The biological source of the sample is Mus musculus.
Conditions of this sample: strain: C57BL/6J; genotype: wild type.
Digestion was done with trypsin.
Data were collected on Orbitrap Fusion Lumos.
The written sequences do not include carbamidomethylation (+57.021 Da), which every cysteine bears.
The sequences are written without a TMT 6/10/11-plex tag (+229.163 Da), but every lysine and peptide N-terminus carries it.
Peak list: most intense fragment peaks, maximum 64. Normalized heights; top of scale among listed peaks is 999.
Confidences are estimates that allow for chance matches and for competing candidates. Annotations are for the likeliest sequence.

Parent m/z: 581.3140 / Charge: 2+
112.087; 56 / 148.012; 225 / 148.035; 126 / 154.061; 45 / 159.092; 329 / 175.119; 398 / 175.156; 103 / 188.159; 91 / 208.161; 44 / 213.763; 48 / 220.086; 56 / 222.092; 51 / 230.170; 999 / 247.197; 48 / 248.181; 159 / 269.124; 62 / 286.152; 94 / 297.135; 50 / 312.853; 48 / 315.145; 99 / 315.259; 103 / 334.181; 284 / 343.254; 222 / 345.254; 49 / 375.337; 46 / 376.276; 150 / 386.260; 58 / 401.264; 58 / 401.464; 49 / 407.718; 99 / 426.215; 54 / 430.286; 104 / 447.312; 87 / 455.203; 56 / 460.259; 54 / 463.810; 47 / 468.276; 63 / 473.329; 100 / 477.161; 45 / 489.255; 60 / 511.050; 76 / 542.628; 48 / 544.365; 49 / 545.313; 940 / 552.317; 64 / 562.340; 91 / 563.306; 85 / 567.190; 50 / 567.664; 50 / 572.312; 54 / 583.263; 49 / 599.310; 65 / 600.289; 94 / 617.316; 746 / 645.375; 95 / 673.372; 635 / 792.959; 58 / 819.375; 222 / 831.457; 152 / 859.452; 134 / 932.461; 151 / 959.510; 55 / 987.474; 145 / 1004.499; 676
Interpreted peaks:
175.119,y1 +R
489.255,y3 +WQ
617.316,y4 +Q
819.375,y6 +SD
343.254,b1 +L
430.286,b2 +S
545.313,b3 +D
673.372,b4 +Q
859.452,b5 +W
286.152,y2-NH3
599.310,y4-H2O
600.289,y4-NH3
315.259,a1
645.375,a4
831.457,a5
572.312,prec-H2O++
315.145,int. QW
112.087,immonium R-NH3
159.092,immonium W
230.170,whole tag
Plausible peptides:
- LSDQWQR 98%
PTMs: only the fixed ones; Chemical formula: C48[13C]4H81N14[15N]O15; Calculated monoisotopic mass: 1160.6141 Da; Intensity explained: 58%; Backbone bonds with an ion: 6 of 6; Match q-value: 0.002; Protein: Nesprin-2 (Syne2, Q6ZWQ0); Residues: 5664-5670; Taxon: Mus musculus; Neutral mass: 1160.613 Da; Residues the ladder does not order: none